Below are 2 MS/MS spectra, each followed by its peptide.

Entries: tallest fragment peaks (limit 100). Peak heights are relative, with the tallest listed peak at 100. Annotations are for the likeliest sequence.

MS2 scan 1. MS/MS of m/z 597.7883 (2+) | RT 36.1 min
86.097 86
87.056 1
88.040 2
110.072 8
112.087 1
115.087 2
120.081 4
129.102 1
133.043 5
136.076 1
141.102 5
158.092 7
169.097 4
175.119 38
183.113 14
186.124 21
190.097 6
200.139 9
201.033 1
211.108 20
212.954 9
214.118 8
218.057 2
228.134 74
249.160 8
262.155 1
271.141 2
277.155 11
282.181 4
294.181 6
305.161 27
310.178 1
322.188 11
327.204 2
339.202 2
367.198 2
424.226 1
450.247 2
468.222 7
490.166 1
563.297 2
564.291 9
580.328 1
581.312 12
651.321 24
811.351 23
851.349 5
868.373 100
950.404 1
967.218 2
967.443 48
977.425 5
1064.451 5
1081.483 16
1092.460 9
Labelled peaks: 175.119 [y1 +R]; 322.188 [y2 +F]; 450.247 [y3 +Q]; 564.291 [y4 +N]; 651.321 [y5 +S]; 811.351 [y6 +C[Carbamidomethyl]]; 868.373 [y7 +G]; 967.443 [y8 +V]; 1081.483 [y9 +N]; 228.134 [b2 +IN]; 327.204 [b3 +V]; 158.092 [y1-NH3]; 305.161 [y2-NH3]; 851.349 [y7-NH3]; 1064.451 [y9-NH3]; 211.108 [b2-NH3]; 310.178 [b3-NH3]; 367.198 [b4-NH3]; 200.139 [a2]; 186.124 [internal NV-CO]; 214.118 [internal NV]; 271.141 [internal NVG]; 86.097 [Imm-L/I]; 87.056 [Imm-N]; 112.087 [Imm-R-NH3]; 120.081 [Imm-F]; 133.043 [Imm-C(cam)]
Leading candidate: INVGC[Carbamidomethyl]SNQFR
Chance of being right: 99%
PTMs: carbamidomethylation on C5
Elemental formula: C49H79N17O16S
Calculated monoisotopic mass: 1193.5611 Da
Error: +0.8 ppm
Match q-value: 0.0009

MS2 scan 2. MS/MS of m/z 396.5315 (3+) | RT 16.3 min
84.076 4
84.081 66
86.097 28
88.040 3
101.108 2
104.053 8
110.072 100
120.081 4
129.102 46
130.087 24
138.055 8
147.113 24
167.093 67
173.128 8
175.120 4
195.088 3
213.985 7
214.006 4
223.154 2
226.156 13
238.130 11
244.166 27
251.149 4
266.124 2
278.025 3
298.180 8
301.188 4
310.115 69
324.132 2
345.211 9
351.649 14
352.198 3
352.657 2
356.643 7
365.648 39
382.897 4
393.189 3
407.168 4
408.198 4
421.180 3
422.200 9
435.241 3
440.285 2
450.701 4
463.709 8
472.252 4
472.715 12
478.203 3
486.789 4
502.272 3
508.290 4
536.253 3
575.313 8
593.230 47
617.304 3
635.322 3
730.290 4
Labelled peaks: 147.113 [y1 +K]; 244.166 [y2 +P]; 345.211 [y3 +T]; 298.180 [y5(2+) +HL]; 310.115 [b2 +H[Carbamidomethyl]D]; 407.168 [b3 +P]; 478.203 [b4 +A]; 593.230 [b5 +D]; 730.290 [b6 +H]; 365.648 [b6(2+)]; 472.715 [b8(2+) +LT]; 129.102 [y1-H2O]; 130.087 [y1-NH3]; 226.156 [y2-H2O]; 440.285 [y4-H2O]; 356.643 [b6-H2O(2+)]; 463.709 [b8-H2O(2+)]; 167.093 [a1]; 223.154 [internal HL-CO]; 251.149 [internal HL]; 324.132 [internal ADH]; 352.198 [internal HLT]; 421.180 [internal PADH]; 84.081 [Imm-K-NH3]; 86.097 [Imm-L/I]; 88.040 [Imm-D]; 101.108 [Imm-K]; 110.072 [Imm-H]
Leading candidate: H[Carbamidomethyl]DPADHLTPK
Chance of being right: 85%
PTMs: carbamidomethylation on H1
Elemental formula: C51H78N16O17
Calculated monoisotopic mass: 1186.5731 Da
Error: -0.3 ppm

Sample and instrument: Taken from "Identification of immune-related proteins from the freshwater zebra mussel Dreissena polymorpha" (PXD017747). organism=Dreissena polymorpha. The study looks for immune proteins of the zebra mussel Dreissena polymorpha by exposing pooled hemolymph ex vivo for 4 h to the protozoan Cryptosporidium parvum or to RNA poly I:C (a virus mimic), against unexposed controls. Hemocytes and plasma were analysed separately by label-free shotgun proteomics, with five replicates per condition and compartment. The peptides result from digestion with trypsin. The instrument in this experiment was Q Exactive HF.